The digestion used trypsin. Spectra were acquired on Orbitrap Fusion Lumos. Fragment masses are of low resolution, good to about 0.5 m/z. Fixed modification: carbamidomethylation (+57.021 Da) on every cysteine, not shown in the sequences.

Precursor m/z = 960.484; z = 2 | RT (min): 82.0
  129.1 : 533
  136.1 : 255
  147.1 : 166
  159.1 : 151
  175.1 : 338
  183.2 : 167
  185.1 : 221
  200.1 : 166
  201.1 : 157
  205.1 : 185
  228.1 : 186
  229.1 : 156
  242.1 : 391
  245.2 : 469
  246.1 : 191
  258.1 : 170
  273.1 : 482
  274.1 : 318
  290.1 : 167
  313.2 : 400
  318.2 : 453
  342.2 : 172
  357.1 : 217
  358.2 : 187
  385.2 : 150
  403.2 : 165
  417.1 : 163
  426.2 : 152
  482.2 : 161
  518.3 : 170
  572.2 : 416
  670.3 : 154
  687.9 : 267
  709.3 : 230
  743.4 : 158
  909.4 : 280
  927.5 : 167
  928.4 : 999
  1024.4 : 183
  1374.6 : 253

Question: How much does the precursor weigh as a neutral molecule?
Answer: In daltons, 1918.953, from (m/z − 1.00728) × 2.

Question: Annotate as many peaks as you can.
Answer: y4 = 572.2, b3 = 313.2, b2 = 242.1, y1 = 175.1, y7 = 909.4, y5 = 709.3, y8 = 1024.4, b6 = 670.3, b4 = 426.2, Imm-W = 159.1

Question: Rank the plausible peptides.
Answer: IQALEDILDAEHPNWR
Est. probability: 0.99
Next best: none

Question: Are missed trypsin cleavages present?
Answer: There are none.

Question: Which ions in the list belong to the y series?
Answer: y1, y4, y5, y7 and y8.

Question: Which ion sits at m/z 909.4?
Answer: m/z 909.4 is labelled y7, which refers to the last 7 residues (AEHPNWR), charge 1+.